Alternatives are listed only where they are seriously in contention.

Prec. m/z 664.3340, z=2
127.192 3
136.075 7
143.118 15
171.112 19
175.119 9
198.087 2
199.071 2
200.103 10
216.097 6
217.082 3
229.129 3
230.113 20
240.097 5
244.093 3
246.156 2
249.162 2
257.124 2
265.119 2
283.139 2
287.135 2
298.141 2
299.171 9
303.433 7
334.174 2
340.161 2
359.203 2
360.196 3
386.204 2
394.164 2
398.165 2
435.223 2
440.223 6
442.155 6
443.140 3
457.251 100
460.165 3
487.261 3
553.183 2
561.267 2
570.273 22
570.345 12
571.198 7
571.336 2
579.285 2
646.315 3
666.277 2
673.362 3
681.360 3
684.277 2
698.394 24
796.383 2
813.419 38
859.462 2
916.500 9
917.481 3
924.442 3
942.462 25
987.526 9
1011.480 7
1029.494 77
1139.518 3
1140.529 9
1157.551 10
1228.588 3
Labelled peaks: {"143.118": "a2", "171.112": "b2", "175.119": "y1", "198.087": "int(QS-H2O)", "199.071": "int(SE-H2O)", "200.103": "int(AQ)", "216.097": "int(QS)", "217.082": "int(SE)", "229.129": "y2-NH3", "244.093": "int(DQ)", "246.156": "y2", "283.139": "int(PNA)", "287.135": "int(AQS)", "299.171": "b3", "360.196": "y3", "386.204": "b4", "440.223": "y4-NH3", "457.251": "y4", "460.165": "int(QSED)", "570.273": "y10-H2O++", "579.285": "y10++", "681.360": "y6-NH3", "698.394": "y6", "813.419": "y7", "942.462": "y8", "1011.480": "y9-H2O", "1029.494": "y9", "1140.529": "y10-NH3", "1157.551": "y10", "1228.588": "y11"}
Possible peptides:
#1 VAQSEDQLPNAR | 99%
Formula: C54H90N18O21 | Theoretical neutral mass: 1326.6528 Da | Intensity explained: 75% | Backbone bonds with an ion: 10 of 11 | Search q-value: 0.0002 | Stretches of unproven order: Q7-L8

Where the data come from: The protease here was trypsin. Ions fragmented via HCD.